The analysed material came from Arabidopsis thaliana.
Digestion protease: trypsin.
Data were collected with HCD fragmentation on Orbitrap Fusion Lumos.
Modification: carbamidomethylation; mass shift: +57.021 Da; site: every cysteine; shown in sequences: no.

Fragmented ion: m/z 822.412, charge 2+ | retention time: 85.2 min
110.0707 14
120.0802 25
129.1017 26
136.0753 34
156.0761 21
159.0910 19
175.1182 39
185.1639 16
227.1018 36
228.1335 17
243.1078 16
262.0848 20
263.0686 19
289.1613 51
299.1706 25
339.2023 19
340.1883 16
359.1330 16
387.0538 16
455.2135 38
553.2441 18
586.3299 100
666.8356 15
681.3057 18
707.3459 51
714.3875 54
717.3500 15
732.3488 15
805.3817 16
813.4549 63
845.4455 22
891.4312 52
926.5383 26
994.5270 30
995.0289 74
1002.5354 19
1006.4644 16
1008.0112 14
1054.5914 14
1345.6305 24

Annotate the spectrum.
110.0707	immonium H
120.0802	immonium F
136.0753	immonium Y
156.0761	y(1)+
243.1078	y(2)+
299.1706	b(3)+
339.2023	internal PIQ
340.1883	internal PEL
455.2135	internal PELD
553.2441	y(4)+
681.3057	y(5)+
891.4312	y(7)+
1006.4644	y(8)+
1345.6305	y(11)+

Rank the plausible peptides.
LGQPELDPIQFYSH (probable, 90%)

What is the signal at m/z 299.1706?
Peak at m/z 299.1706, assigned b(3)+: the first 3 residues (LGQ), charge 1+.

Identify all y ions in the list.
y1, y2, y4, y5, y7, y8 and y11.

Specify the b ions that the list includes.
b3.